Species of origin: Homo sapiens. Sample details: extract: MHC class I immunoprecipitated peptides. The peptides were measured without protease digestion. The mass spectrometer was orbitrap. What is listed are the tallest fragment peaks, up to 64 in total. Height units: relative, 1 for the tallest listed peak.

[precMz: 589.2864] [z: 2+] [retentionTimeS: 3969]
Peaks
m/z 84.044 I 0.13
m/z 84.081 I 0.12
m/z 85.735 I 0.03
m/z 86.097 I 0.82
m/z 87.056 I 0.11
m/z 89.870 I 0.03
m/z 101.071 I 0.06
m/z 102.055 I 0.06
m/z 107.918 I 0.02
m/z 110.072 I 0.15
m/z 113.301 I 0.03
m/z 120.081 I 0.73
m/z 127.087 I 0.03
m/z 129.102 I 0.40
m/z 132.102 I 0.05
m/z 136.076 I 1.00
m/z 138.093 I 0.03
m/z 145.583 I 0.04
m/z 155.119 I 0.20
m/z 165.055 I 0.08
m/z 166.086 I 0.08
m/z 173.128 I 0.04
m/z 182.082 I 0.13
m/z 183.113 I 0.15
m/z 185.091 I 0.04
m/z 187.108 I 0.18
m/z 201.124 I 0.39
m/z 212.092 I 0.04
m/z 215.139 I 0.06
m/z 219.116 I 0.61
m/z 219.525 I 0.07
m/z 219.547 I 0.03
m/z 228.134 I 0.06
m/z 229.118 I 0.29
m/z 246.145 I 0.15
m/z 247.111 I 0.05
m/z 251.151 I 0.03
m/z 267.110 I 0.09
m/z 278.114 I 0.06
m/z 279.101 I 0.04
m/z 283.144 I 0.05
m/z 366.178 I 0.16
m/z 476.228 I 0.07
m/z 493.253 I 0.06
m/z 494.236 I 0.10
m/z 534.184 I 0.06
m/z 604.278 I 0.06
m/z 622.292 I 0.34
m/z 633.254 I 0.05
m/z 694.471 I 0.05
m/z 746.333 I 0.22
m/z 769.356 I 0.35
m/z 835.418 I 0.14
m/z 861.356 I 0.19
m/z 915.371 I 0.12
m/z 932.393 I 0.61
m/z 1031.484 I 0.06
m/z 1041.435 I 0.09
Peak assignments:
Y immonium: 136.076
L/I immonium: 86.097
F immonium: 120.081
b6: 769.356
b5: 622.292
y2-17: 229.118
b3: 366.178
H immonium: 110.072
y2: 246.145
E-18 immonium: 84.044
N immonium: 87.056
b4: 494.236
b2: 267.110
b4-18: 476.228
y8-17: 1031.484
a1: 102.055
b5-18: 604.278
int. YN: 278.114
int. HVQQ: 493.253
Q immonium: 101.071
y2-18: 228.134
y1: 132.102
Proposed sequence: EHVQQFYNL
Chance of being right: 0.98
Elemental formula: C54H76N14O16 | Theoretical neutral mass: 1176.5564 Da | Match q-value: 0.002 | Protein: Nuclear receptor subfamily 4 group A member 3 (NR4A3, Q92570) | Position in protein: 432-440 | Species: Homo sapiens | Observed mass: 1176.558 Da | Stretches of unproven order: E1-H2